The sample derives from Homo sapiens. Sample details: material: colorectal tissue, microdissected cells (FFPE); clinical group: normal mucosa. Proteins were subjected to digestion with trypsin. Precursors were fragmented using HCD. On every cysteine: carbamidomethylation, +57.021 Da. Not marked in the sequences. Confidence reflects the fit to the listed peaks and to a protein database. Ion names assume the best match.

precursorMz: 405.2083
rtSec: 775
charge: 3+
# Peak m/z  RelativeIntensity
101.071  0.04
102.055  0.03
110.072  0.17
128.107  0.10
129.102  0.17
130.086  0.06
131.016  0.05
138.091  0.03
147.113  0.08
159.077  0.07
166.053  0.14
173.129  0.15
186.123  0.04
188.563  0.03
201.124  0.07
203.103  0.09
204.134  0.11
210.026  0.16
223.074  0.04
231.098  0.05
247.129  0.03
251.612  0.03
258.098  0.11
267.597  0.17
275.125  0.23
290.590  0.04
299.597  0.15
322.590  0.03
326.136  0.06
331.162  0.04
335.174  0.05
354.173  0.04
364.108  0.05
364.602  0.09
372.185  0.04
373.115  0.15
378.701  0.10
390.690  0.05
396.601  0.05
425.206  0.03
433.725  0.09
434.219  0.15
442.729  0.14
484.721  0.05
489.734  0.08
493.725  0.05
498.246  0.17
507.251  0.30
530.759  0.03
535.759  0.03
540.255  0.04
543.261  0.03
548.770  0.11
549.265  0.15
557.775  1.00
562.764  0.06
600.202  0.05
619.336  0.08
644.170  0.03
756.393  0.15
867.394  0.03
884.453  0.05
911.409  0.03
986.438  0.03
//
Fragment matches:
  147.113 y1 +K
  204.134 y2 +G
  335.174 y3 +M
  619.336 y5 +RQ
  756.393 y6 +H
  378.701 y6^2
  884.453 y7 +Q
  442.729 y7^2
  507.251 y8^2 +E
  557.775 y9^2 +T
  372.185 y9^3
  201.124 b2 +VT
  129.102 y1-H2O
  130.086 y1-NH3
  186.123 y2-H2O
  434.219 y7-NH3^2
  498.246 y8-H2O^2
  548.770 y9-H2O^2
  549.265 y9-NH3^2
  173.129 a2
  203.103 int(TE-CO)
  231.098 int(TE)
  101.071 Q immonium
  102.055 E immonium
  110.072 H immonium
Putative peptide: VTEQHRQMGK (0.99)
Modifications: none
Elemental formula: C49H84N18O16S
Calculated mass: 1212.6033 Da
Neutral mass: 1212.603 Da